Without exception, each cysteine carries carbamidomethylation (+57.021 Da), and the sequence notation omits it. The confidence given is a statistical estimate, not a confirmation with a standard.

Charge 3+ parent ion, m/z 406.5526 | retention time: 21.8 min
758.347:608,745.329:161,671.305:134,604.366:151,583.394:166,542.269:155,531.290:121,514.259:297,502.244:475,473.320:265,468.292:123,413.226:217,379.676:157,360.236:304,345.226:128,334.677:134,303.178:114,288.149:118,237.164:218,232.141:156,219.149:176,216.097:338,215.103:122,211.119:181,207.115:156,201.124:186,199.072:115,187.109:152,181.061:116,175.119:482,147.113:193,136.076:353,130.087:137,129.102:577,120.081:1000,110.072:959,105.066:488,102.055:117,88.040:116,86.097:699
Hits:
- RMVDAGDIGRK | very high
Modified residues: none | Elemental formula: C49H88N18O16S | Explained intensity: 30% | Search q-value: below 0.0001 | Source protein: 3-hydroxyacyl-CoA dehydrogenase family protein (OGH68_25120, A0ABY6IE16)
Assigned peaks:
86.097	imm(L/I)
88.040	imm(D)
129.102	y1-H2O
130.087	y1-NH3
147.113	y1
237.164	y4^2
288.149	b2
360.236	y3
473.320	y4
502.244	b4
745.329	b7

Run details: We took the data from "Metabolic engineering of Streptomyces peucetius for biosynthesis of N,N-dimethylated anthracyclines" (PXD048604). Sample species: Streptomyces peucetius subsp. caesius. Proteolysis: trypsin. The instrument in this experiment was Q Exactive HF; ions were fragmented by HCD.